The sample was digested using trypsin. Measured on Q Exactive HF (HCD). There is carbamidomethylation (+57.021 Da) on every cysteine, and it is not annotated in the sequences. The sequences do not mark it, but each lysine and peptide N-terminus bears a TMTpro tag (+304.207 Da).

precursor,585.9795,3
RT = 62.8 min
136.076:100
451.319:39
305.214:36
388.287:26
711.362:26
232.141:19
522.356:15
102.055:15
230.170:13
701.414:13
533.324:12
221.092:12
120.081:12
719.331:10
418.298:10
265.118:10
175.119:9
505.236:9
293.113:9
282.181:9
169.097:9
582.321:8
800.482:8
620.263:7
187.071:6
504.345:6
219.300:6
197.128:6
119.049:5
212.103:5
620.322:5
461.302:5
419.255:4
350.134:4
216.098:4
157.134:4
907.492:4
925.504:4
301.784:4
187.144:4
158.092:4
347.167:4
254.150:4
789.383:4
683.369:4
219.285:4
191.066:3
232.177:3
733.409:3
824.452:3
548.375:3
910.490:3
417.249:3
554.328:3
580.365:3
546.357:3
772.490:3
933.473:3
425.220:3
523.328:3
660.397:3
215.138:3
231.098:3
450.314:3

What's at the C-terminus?
R = arginine.

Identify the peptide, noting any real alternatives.
GGYEITIVDASNGR (prob. 0.98)

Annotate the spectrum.
175.119 y1, 232.141 y2, 419.255 b2, 582.321 b3, 711.362 b4, 824.452 b5, 925.504 b6, 158.092 y1-NH3, 907.492 b6-H2O, 554.328 a3, 683.369 a4, 350.134 internal GYE, 102.055 imm(E), 136.076 imm(Y), 305.214 intact tag

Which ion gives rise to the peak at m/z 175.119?
The ion at m/z 175.119 is y1, corresponding to the last residue (R), charge 1+.

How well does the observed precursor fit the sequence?
The m/z calculates to 585.9781, so the error is +2.4 ppm.